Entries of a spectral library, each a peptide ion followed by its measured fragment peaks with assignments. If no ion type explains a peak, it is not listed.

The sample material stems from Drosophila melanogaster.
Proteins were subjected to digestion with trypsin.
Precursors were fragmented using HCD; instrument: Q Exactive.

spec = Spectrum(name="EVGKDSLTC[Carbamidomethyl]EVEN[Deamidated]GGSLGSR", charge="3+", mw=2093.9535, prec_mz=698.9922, mzs=np.array([102.055, 133.043, 145.061, 158.092, 175.119, 186.124, 201.123, 211.107, 215.139, 229.118, 262.086, 286.139, 290.081, 302.146, 319.172, 391.127, 511.253, 519.284, 576.310, 598.287, 615.319, 616.307, 633.332, 711.367, 730.353, 731.337, 748.358, 859.387, 877.399, 976.470, 1101.480, 1105.504]), intensities=np.array([393, 369, 58, 143, 387, 220, 662, 104, 68, 104, 186, 56, 222, 137, 251, 74, 179, 81, 168, 192, 82, 85, 999, 109, 64, 78, 608, 133, 607, 183, 58, 82]), assignment=["a1", "immonium C(cam)", "int(GS)", "y1-NH3", "y1", "int(GK)", "a2", "b2-H2O", "int(LT)", "b2", "int(TC[Carbamidomethyl])", "b3", "int(C[Carbamidomethyl]E)", "y3-NH3", "y3", "int(TC[Carbamidomethyl]E)", "b5-H2O", "y5", "y6", "b6-H2O", "y7-H2O", "y7-NH3", "y7", "b7-H2O", "y8-H2O", "y8-NH3", "y8", "y9-H2O", "y9", "y10", "b10-H2O", "y11"])
Est. probability: 99%